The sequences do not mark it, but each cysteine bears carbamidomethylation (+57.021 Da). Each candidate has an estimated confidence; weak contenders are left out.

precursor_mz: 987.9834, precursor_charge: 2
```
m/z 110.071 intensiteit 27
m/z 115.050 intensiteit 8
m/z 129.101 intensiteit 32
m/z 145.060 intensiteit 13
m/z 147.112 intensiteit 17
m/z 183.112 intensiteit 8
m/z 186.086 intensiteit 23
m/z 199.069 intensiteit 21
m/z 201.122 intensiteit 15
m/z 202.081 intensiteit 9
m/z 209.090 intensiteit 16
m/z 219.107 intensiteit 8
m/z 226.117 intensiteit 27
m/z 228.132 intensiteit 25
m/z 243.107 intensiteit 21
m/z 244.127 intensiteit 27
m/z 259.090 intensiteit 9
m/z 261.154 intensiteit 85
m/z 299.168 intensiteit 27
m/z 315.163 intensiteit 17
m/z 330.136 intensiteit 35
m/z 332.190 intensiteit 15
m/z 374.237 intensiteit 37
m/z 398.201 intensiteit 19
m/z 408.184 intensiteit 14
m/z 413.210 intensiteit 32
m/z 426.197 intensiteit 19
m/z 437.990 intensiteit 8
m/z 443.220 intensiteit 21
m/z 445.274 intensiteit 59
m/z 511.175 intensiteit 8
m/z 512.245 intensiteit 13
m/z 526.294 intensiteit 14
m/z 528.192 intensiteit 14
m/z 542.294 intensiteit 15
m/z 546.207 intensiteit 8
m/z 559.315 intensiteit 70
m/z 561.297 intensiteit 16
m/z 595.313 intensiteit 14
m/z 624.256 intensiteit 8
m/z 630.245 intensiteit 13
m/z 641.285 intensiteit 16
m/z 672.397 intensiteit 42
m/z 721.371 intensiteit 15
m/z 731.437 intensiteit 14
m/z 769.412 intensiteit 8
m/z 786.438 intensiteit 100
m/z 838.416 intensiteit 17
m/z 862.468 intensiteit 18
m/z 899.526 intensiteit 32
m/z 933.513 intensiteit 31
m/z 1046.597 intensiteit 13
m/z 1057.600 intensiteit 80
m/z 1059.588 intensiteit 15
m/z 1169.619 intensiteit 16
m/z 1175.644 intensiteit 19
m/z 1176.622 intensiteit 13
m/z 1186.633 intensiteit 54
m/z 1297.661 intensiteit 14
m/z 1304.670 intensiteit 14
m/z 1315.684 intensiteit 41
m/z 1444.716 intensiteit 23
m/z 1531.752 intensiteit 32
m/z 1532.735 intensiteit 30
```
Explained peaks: internal GG (115.050), y(1)-H2O (129.101), internal SG (145.060), y(1) (147.112), b(2)-H2O (183.112), internal GQ (186.086), b(2) (201.122), internal SGG (202.081), internal IN (228.132), internal GGQ (243.107), y(2)-NH3 (244.127), internal EE (259.090), y(2) (261.154), internal LNA (299.168), b(4) (315.163), internal SGGQ (330.136), y(3) (374.237), internal NLNA (413.210), b(5)-NH3 (426.197), b(5) (443.220), y(4) (445.274), b(6)-H2O (512.245), y(5)-NH3 (542.294), y(5) (559.315), b(7)-H2O (641.285), y(6) (672.397), y(7)-NH3 (769.412), y(7) (786.438), y(8) (899.526), y(10) (1057.600), y(11)-NH3 (1169.619), y(11) (1186.633), y(12)-H2O (1297.661), y(12) (1315.684), y(13) (1444.716), y(14) (1531.752)
Best hit: LSGGQSEEEASINLNAINK with an M+1 precursor
Posterior probability: 90%
Mods: none | Formula: C81H136N24O33 | From protein: Fructose-bisphosphate aldolase A (ALDOA, P04075) | Residues: 271-289 | Organism: Homo sapiens | Measured neutral mass: 1973.952 Da (M+1 peak)

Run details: Sample: Homo sapiens. Ions fragmented via HCD.